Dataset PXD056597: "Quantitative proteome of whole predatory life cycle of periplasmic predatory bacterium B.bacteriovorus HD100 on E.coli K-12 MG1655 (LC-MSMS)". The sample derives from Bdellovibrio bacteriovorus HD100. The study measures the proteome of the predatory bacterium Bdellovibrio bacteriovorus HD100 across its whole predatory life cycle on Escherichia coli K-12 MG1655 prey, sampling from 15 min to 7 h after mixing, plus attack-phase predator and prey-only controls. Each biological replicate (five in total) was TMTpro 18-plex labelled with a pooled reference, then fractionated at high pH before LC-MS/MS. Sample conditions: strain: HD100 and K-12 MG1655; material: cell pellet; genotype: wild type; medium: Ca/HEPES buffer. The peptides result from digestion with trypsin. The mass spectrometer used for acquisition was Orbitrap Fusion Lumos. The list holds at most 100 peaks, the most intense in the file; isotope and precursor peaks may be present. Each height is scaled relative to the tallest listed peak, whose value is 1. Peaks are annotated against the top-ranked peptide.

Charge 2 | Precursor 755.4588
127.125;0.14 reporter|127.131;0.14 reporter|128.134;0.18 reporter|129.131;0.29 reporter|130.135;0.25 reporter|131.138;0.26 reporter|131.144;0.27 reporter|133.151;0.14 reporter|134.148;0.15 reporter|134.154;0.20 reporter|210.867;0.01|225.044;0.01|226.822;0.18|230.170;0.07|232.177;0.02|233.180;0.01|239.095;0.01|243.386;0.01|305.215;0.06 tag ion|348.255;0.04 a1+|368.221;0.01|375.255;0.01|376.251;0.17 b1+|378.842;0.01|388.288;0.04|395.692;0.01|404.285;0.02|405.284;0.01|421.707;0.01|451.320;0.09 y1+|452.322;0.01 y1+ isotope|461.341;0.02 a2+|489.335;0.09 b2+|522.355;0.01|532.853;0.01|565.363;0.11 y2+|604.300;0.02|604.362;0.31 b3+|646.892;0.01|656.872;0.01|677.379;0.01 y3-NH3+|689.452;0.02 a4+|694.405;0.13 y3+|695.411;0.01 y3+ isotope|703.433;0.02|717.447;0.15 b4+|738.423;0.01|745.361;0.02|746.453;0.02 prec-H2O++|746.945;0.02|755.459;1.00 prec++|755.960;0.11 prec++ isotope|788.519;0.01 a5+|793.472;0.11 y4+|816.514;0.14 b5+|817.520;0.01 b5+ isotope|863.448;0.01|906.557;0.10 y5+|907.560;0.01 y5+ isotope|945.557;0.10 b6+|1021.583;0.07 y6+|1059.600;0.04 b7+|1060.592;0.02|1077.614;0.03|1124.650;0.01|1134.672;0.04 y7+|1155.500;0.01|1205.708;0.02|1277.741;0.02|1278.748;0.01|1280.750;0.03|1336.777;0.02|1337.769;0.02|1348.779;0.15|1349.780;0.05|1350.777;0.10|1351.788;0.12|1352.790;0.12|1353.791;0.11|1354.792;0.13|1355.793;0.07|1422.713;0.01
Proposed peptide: [TMTpro]-AIDIVENK[TMTpro] - 99%
Mods: a TMTpro tag on the N-terminus and a TMTpro tag on K8
Calculated monoisotopic mass: 1508.9059 Da
Backbone bonds with an ion: 7 of 7
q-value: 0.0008
Species: Bdellovibrio bacteriovorus